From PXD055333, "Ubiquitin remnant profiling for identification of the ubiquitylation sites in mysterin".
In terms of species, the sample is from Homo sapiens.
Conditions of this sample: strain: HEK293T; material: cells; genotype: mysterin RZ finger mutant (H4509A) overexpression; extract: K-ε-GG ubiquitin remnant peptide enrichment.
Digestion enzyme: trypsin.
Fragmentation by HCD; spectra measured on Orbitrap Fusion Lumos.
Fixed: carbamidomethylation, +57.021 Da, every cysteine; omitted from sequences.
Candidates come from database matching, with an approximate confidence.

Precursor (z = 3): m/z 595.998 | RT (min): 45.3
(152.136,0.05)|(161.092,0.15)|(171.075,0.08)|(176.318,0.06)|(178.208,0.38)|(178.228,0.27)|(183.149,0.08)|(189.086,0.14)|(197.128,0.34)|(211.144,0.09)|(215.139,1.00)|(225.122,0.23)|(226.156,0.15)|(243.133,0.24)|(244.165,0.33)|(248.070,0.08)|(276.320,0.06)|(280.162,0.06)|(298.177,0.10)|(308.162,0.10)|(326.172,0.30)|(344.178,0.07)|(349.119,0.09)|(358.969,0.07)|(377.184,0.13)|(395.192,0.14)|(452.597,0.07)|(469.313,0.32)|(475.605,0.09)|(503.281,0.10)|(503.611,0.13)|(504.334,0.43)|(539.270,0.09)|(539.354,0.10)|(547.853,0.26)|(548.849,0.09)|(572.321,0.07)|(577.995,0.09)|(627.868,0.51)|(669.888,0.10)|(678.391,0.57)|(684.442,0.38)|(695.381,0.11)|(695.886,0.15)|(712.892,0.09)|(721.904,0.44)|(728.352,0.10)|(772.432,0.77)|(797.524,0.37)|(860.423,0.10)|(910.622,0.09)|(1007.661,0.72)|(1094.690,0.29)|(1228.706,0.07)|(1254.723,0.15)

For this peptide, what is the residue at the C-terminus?
Lysine, written K.

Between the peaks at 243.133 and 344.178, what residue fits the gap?
Gap 101.045: threonine (T), residue mass 101.048.

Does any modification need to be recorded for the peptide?
No modification to report.

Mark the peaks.
161.092  internal TS-CO
171.075  internal TS-H2O
183.149  internal PI-CO
189.086  internal TS
211.144  internal PI
215.139  a2
225.122  b2-H2O
226.156  y2-H2O
243.133  b2
244.165  y2
248.070  internal CS
298.177  internal SPI
326.172  b3-H2O
344.178  b3
349.119  internal STC
469.313  y4
504.334  y9²⁺
539.354  internal PIISK
547.853  y10²⁺
627.868  y11²⁺
678.391  y12²⁺
684.442  y6
712.892  y13-H2O²⁺
721.904  y13²⁺
772.432  y14²⁺
797.524  y7
1007.661  y9
1094.690  y10
1254.723  y11

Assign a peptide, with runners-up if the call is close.
1) ELTSTCSPIISKPKPK [near certain, 99%]

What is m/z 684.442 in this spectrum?
Ion y6 is the peak at m/z 684.442: the last 6 residues (SKPKPK), charge 1+.